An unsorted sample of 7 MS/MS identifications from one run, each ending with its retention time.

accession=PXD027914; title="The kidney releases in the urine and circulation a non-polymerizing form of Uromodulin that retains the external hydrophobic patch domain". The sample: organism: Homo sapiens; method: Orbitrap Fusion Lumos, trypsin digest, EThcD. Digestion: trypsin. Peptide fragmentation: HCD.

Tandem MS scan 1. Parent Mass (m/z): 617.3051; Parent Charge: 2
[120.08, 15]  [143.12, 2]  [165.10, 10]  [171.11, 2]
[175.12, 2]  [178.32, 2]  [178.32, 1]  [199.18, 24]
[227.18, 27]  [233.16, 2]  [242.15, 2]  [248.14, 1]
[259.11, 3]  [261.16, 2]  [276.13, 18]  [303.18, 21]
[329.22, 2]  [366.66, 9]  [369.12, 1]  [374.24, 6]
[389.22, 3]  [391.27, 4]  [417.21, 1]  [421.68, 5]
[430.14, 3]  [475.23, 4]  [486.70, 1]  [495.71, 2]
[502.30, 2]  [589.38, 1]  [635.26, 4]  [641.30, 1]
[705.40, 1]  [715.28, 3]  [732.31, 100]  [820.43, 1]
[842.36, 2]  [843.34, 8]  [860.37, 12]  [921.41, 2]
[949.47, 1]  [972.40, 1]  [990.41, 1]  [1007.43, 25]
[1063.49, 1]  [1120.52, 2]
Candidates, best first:
1) LLFQPC(+57.02)GDQR (prob. 0.99)
Assignments: {"175.12": "y1", "303.18": "y2", "475.23": "y4", "635.26": "y5", "732.31": "y6", "366.66": "y6++", "860.37": "y7", "1007.43": "y8", "1120.52": "y9", "227.18": "b2", "374.24": "b3", "502.30": "b4", "715.28": "y6-NH3", "842.36": "y7-H2O", "843.34": "y7-NH3", "421.68": "y7-H2O++", "990.41": "y8-NH3", "495.71": "y8-NH3++", "199.18": "a2", "233.16": "int. LF-CO", "248.14": "int. FQ-CO", "261.16": "int. LF", "276.13": "int. FQ", "389.22": "int. LFQ", "430.14": "int. PC(+57.02)GD", "120.08": "imm. F"}
Retention time: 55.7 min

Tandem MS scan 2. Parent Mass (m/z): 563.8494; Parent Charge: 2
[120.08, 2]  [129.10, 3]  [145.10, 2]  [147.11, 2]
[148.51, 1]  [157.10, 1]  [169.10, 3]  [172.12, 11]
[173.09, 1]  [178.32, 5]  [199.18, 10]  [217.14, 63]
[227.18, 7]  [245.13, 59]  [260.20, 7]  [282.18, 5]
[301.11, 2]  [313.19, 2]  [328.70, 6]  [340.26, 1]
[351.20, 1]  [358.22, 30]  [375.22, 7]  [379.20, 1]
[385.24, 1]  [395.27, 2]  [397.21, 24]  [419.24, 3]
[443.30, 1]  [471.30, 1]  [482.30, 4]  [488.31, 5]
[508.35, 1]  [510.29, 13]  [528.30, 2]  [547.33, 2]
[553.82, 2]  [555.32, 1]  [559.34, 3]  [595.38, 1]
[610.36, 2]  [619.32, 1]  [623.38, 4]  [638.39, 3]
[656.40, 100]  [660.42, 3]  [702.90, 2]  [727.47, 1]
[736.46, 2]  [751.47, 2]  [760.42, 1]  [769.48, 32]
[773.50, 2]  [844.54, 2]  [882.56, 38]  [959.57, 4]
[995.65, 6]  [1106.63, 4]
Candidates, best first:
1) MLIIPAIDLK (prob. 0.99)
Assignments: {"147.11": "y1", "260.20": "y2", "375.22": "y3", "488.31": "y4", "559.34": "y5", "656.40": "y6", "328.70": "y6++", "769.48": "y7", "385.24": "y7++", "882.56": "y8", "995.65": "y9", "245.13": "b2", "358.22": "b3", "471.30": "b4", "129.10": "y1-H2O", "638.39": "y6-H2O", "751.47": "y7-H2O", "217.14": "a2", "443.30": "a4", "169.10": "int. PA", "199.18": "int. LI-CO", "227.18": "int. LI", "282.18": "int. IPA", "340.26": "int. LII", "395.27": "int. IIPA", "397.21": "int. PAID", "510.29": "int. PAIDL"}
Retention time: 121.1 min

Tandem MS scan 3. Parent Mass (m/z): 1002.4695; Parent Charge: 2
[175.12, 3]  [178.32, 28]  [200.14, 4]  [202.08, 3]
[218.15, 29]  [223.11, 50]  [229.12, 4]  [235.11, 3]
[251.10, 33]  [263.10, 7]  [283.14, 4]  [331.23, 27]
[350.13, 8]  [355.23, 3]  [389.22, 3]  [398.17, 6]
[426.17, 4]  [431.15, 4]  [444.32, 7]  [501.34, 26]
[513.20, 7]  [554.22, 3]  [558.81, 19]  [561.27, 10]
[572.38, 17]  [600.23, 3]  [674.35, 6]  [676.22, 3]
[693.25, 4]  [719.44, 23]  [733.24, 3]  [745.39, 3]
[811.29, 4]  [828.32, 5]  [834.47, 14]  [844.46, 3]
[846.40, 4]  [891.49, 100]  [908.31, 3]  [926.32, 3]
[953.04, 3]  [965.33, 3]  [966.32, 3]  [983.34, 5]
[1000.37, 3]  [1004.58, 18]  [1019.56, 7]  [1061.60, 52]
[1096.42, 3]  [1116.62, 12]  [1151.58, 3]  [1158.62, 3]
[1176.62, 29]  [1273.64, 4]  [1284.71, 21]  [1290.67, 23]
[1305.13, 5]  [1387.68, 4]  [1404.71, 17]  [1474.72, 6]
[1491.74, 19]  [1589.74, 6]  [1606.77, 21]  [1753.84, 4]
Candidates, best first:
1) SYFDSNNDGIGDFAGLIAK (prob. 0.99)
Assignments: {"218.15": "y2", "331.23": "y3", "444.32": "y4", "501.34": "y5", "572.38": "y6", "719.44": "y7", "834.47": "y8", "891.49": "y9", "1004.58": "y10", "1061.60": "y11", "1176.62": "y12", "1290.67": "y13", "1404.71": "y14", "1491.74": "y15", "1606.77": "y16", "1753.84": "y17", "251.10": "b2", "398.17": "b3", "513.20": "b4", "600.23": "b5", "828.32": "b7", "1000.37": "b9", "200.14": "y2-H2O", "1158.62": "y12-H2O", "1273.64": "y13-NH3", "1387.68": "y14-NH3", "1474.72": "y15-NH3", "1589.74": "y16-NH3", "811.29": "b7-NH3", "926.32": "b8-NH3", "983.34": "b9-NH3", "1096.42": "b10-NH3", "223.11": "a2", "202.08": "int. SN", "235.11": "int. FD-CO", "263.10": "int. FD", "350.13": "int. FDS", "355.23": "int. AGLI", "389.22": "int. FAGL", "426.17": "int. YFD", "431.15": "int. DSNN"}
Retention time: 141.7 min

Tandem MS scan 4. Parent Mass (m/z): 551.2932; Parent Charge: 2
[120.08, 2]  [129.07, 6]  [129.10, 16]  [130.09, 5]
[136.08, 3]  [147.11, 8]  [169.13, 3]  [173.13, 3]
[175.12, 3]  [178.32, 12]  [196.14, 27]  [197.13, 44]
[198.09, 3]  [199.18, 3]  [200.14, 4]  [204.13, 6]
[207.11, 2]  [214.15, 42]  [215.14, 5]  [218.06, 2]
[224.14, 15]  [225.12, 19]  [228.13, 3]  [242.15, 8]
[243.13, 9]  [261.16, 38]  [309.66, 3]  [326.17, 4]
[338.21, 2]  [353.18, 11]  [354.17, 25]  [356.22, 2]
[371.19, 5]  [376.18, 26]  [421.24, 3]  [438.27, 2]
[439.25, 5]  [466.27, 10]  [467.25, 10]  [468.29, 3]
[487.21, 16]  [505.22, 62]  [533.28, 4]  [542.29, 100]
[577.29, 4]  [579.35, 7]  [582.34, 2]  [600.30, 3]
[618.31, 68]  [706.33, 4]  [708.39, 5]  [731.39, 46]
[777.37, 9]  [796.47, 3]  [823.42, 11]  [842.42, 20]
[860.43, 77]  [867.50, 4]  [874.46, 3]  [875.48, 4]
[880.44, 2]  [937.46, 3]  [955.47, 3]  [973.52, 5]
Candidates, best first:
1) QIELIEDGGK (prob. 0.99)
Assignments: {"147.11": "y1", "204.13": "y2", "261.16": "y3", "376.18": "y4", "505.22": "y5", "618.31": "y6", "309.66": "y6++", "731.39": "y7", "860.43": "y8", "973.52": "y9", "242.15": "b2", "371.19": "b3", "955.47": "b9", "129.10": "y1-H2O", "130.09": "y1-NH3", "487.21": "y5-H2O", "600.30": "y6-H2O", "842.42": "y8-H2O", "224.14": "b2-H2O", "225.12": "b2-NH3", "353.18": "b3-H2O", "354.17": "b3-NH3", "466.27": "b4-H2O", "467.25": "b4-NH3", "579.35": "b5-H2O", "708.39": "b6-H2O", "823.42": "b7-H2O", "880.44": "b8-H2O", "937.46": "b9-H2O", "214.15": "a2", "542.29": "p-H2O++", "215.14": "int. IE-CO", "243.13": "int. IE", "338.21": "int. IEL-H2O", "356.22": "int. IEL"}
Retention time: 47.0 min

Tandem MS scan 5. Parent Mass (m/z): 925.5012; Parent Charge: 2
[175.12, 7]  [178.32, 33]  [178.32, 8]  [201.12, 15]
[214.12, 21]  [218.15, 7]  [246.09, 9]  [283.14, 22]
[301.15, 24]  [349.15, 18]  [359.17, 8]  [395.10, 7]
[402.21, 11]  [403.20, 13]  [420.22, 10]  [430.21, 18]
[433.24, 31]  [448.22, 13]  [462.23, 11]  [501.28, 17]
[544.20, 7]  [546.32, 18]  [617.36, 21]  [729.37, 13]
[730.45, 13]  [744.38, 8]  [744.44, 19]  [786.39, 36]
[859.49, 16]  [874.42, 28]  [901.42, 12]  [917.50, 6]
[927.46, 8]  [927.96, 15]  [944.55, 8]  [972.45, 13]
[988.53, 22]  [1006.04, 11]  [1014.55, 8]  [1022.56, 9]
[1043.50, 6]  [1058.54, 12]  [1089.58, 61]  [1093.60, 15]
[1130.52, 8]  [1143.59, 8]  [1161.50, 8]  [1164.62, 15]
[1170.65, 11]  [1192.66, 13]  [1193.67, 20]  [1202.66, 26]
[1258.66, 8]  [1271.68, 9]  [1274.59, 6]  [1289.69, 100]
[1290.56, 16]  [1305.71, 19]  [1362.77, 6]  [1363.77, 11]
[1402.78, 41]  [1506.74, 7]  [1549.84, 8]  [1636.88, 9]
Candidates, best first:
1) VNSFISLTEELALSQAK (prob. 0.99)
Assignments: {"218.15": "y2", "433.24": "y4", "546.32": "y5", "617.36": "y6", "730.45": "y7", "859.49": "y8", "988.53": "y9", "1089.58": "y10", "1202.66": "y11", "1289.69": "y12", "1402.78": "y13", "1549.84": "y14", "1636.88": "y15", "214.12": "b2", "301.15": "b3", "448.22": "b4", "201.12": "y2-NH3", "1271.68": "y12-H2O", "283.14": "b3-H2O", "430.21": "b4-H2O", "420.22": "a4", "349.15": "int. NSF", "462.23": "int. NSFI"}
Retention time: 143.8 min

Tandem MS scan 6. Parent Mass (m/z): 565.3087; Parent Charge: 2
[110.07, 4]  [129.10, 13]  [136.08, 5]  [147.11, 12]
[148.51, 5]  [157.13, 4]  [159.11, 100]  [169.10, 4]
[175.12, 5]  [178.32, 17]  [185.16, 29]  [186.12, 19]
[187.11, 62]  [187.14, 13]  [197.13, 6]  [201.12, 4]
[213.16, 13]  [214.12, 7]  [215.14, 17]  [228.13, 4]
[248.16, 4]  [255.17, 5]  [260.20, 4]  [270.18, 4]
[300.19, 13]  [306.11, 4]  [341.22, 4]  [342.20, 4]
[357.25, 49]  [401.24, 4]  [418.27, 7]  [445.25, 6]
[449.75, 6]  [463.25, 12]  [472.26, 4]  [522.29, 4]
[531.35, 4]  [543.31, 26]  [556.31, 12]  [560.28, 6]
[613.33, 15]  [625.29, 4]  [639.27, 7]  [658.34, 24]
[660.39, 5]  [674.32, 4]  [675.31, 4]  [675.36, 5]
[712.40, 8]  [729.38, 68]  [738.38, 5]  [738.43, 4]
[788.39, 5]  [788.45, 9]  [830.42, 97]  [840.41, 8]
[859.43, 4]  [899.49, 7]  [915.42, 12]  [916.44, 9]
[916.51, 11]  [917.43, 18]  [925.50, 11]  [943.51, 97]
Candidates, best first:
1) SVLTADGEPLK (prob. 0.99)
Assignments: {"147.11": "y1", "260.20": "y2", "357.25": "y3", "543.31": "y5", "658.34": "y6", "729.38": "y7", "830.42": "y8", "943.51": "y9", "472.26": "y9++", "187.11": "b2", "300.19": "b3", "401.24": "b4", "129.10": "y1-H2O", "925.50": "y9-H2O", "463.25": "y9-H2O++", "169.10": "b2-H2O", "159.11": "a2", "556.31": "p-H2O++", "185.16": "int. VL-CO", "187.14": "int. LT-CO", "197.13": "int. LT-H2O", "213.16": "int. VL", "215.14": "int. LT"}
Retention time: 48.1 min

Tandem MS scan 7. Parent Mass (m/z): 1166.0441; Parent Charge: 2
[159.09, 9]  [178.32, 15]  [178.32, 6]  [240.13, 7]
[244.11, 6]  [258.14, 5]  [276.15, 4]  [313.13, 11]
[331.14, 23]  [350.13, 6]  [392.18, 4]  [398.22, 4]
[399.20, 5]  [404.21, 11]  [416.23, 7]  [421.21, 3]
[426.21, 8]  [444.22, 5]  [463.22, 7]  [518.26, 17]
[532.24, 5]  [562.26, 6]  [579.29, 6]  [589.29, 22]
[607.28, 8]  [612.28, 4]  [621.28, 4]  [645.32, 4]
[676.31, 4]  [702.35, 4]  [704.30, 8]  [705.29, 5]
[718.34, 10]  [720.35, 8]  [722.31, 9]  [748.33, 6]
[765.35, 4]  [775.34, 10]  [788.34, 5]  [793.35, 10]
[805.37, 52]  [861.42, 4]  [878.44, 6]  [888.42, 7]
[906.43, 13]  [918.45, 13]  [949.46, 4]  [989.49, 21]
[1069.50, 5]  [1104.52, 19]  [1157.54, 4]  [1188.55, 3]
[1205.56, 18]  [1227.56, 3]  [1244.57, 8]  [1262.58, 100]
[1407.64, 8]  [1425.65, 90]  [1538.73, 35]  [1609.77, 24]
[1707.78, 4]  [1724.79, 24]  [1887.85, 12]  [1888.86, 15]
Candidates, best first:
1) WGSLYDALYGTDAISEANGAEK (prob. 0.95)
Assignments: {"276.15": "y2", "404.21": "y4", "518.26": "y5", "589.29": "y6", "718.34": "y7", "805.37": "y8", "918.45": "y9", "989.49": "y10", "1104.52": "y11", "1205.56": "y12", "1262.58": "y13", "1425.65": "y14", "1538.73": "y15", "1609.77": "y16", "1724.79": "y17", "1887.85": "y18", "244.11": "b2", "331.14": "b3", "444.22": "b4", "607.28": "b5", "722.31": "b6", "793.35": "b7", "906.43": "b8", "1069.50": "b9", "1227.56": "b11", "258.14": "y2-H2O", "788.34": "y8-NH3", "1244.57": "y13-H2O", "1407.64": "y14-H2O", "1707.78": "y17-NH3", "313.13": "b3-H2O", "426.21": "b4-H2O", "704.30": "b6-H2O", "775.34": "b7-H2O", "888.42": "b8-H2O", "416.23": "a4", "579.29": "a5", "765.35": "a7", "878.44": "a8", "1157.54": "p-NH3++", "350.13": "int. YDA", "392.18": "int. LYD", "421.21": "int. GSLY", "463.22": "int. LYDA", "159.09": "imm. W", "1888.86": "y18 iso1"}
Retention time: 131.8 min